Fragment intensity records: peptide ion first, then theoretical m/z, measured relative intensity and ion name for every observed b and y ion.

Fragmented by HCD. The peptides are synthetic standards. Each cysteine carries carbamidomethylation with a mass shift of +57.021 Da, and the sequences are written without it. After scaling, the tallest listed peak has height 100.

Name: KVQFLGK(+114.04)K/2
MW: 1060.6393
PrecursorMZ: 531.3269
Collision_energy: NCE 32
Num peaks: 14
147.113 25 y1
228.171 23 b2
356.229 19 b3
389.251 19 y2
417.745 4 y6²⁺
446.272 68 y3
458.274 6 b7²⁺
559.356 45 y4
616.382 11 b5
673.403 4 b6
706.425 68 y5
834.483 100 y6
915.541 17 b7
933.552 85 y7

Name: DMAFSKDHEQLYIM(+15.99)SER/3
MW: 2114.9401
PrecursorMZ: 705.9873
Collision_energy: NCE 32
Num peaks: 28
175.119 16 y1
247.075 100 b2
304.162 1 y2
318.112 58 b3
391.194 13 y3
464.234 2 y7²⁺
465.180 6 b4
466.700 7 b8²⁺
531.221 13 b9²⁺
538.229 24 y4
595.251 30 b10²⁺
651.313 35 y5
651.793 10 b11²⁺
661.314 8 y10²⁺
718.827 6 y11²⁺
733.324 2 b12²⁺
782.875 12 y12²⁺
789.867 2 b13²⁺
814.376 47 y6
826.391 49 y13²⁺
899.925 47 y14²⁺
927.460 30 y7
932.393 6 b8
935.444 55 y15²⁺
1055.519 19 y8
1061.436 7 b9
1184.562 10 y9
1321.620 5 y10

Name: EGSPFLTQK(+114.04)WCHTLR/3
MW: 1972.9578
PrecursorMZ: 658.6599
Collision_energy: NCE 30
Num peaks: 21
175.119 12 y1
187.071 8 b2
274.103 5 b3
288.203 4 y2
343.674 3 y5²⁺
389.251 12 y3
436.713 5 y6²⁺
526.310 15 y4
557.782 20 y7²⁺
621.812 20 y8²⁺
672.336 100 y9²⁺
686.340 22 y5
728.878 99 y10²⁺
802.412 61 y11²⁺
850.938 67 y12²⁺
872.420 28 y6
894.454 9 y13²⁺
922.965 6 y14²⁺
1114.557 11 y7
1242.616 3 y8
1343.664 5 y9

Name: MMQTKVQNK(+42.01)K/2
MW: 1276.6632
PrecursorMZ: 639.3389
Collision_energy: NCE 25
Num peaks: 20
147.113 23 y1
263.088 29 b2
317.218 19 y2
391.147 47 b3
431.261 30 y3
444.269 3 y7²⁺
492.194 27 b4
508.298 100 y8²⁺
559.320 43 y4
566.286 20 b9²⁺
573.819 75 y9²⁺
620.289 22 b5
658.388 83 y5
719.358 32 b6
786.483 38 y6
847.416 22 b7
887.531 80 y7
961.459 6 b8
1015.589 50 y8
1131.565 18 b9

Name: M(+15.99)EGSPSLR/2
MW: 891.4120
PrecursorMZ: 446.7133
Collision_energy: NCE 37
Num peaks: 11
175.119 39 y1
236.648 19 y4²⁺
277.085 13 b2
280.164 6 y5²⁺
288.203 8 y2
334.107 4 b3
375.235 27 y3
472.288 100 y4
559.320 29 y5
616.341 93 y6
745.384 27 y7

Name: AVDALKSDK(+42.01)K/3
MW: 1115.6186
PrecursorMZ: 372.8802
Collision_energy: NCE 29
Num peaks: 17
147.113 18 y1
171.113 28 b2
286.140 23 b3
317.218 100 y2
324.190 21 y5²⁺
357.177 1 b4
380.732 25 y6²⁺
416.250 36 y7²⁺
432.245 12 y3
473.764 80 y8²⁺
519.277 100 y4
523.298 15 y9²⁺
647.372 83 y5
760.456 24 y6
800.415 1 b8
831.493 7 y7
946.520 6 y8

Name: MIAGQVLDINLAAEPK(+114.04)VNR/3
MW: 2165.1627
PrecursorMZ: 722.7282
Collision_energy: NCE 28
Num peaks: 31
175.119 4 y1
245.132 38 b2
289.162 7 y2
316.169 11 b3
364.214 28 y5²⁺
388.230 5 y3
464.254 3 y7²⁺
499.773 4 y8²⁺
501.249 8 b5
556.315 5 y9²⁺
600.317 12 b6
613.336 2 y10²⁺
630.368 4 y4
713.401 7 b7
727.421 100 y5
783.934 9 y13²⁺
828.428 14 b8
833.468 6 y14²⁺
856.464 37 y6
926.008 4 y16²⁺
927.501 71 y7
941.512 8 b9
961.526 15 y17²⁺
996.533 5 b18²⁺
998.538 63 y8
1055.555 17 b10
1111.622 13 y9
1225.665 23 y10
1338.749 6 y11
1453.776 6 y12
1566.860 4 y13

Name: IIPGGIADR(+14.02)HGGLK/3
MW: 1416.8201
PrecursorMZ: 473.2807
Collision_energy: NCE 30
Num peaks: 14
147.113 4 y1
227.175 8 b2
317.218 2 y3
341.211 2 y6²⁺
374.240 3 y4
434.243 3 y8²⁺
519.296 8 y10²⁺
547.807 33 y11²⁺
596.333 100 y12²⁺
681.415 4 y6
796.442 2 y7
867.480 5 y8
1037.585 2 y10
1094.607 4 y11

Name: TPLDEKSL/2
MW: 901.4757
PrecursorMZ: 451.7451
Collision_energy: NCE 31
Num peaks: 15
132.102 13 y1
199.108 22 b2
219.134 20 y2
312.192 4 b3
347.229 13 y3
352.695 2 y6²⁺
401.221 100 y7²⁺
427.219 11 b4
476.271 14 y4
556.261 5 b5
591.298 41 y5
684.356 5 b6
704.383 38 y6
771.388 3 b7
801.435 12 y7

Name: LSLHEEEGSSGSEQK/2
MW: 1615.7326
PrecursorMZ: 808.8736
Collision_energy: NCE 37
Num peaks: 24
147.113 53 y1
201.123 26 b2
275.171 50 y2
404.214 17 y3
451.266 62 b4
491.246 27 y4
548.267 43 y5
580.309 55 b5
635.299 34 y6
652.273 100 y12²⁺
708.815 5 y13²⁺
709.352 43 b6
722.332 25 y7
752.332 19 y14²⁺
779.353 72 y8
838.394 29 b7
895.416 19 b8
908.396 50 y9
982.448 16 b9
1037.438 75 y10
1166.481 94 y11
1303.540 29 y12
1342.576 16 b13
1416.624 6 y13